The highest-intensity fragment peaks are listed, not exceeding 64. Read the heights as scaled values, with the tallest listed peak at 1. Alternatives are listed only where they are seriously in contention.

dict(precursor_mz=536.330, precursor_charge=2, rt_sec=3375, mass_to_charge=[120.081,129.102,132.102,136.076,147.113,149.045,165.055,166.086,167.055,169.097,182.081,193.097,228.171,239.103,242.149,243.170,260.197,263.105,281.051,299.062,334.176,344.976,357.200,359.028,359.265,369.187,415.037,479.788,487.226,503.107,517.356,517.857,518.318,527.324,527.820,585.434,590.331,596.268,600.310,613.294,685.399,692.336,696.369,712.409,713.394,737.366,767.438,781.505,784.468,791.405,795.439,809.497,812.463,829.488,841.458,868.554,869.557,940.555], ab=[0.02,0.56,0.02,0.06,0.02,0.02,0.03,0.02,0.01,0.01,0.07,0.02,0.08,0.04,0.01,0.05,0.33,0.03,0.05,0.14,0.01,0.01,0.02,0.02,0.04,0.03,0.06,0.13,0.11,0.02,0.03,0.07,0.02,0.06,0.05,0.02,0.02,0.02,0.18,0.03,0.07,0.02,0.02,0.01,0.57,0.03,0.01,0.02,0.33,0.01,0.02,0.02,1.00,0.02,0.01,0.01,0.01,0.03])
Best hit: RQSDLLVKL, probability 99%
Calculated monoisotopic mass: 1070.6448 Da
Explained intensity: 63%
Bond coverage: 5 of 8
Source protein: Exosome complex component RRP45 (EXOSC9, Q06265)
Position in protein: 94-102
Species: Homo sapiens
Neutral mass: 1070.645 Da
Residues the ladder does not order: R1-D4
Assignments: 132.102: y1; 260.197: y2; 359.265: y3; 585.434: y5; 487.226: b4; 600.310: b5; 713.394: b6; 357.200: b6++; 812.463: b7; 940.555: b8; 243.170: y2-NH3; 696.369: b6-NH3; 795.439: b7-NH3; 685.399: a6; 784.468: a7; 527.324: p-H2O++; 527.820: p-NH3++; 228.171: int VK

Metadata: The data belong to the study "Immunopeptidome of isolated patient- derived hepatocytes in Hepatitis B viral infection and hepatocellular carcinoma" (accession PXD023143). Organism: Homo sapiens. Prep note: protease digestion skipped. Recorded with HCD fragmentation (instrument: Orbitrap Fusion Lumos).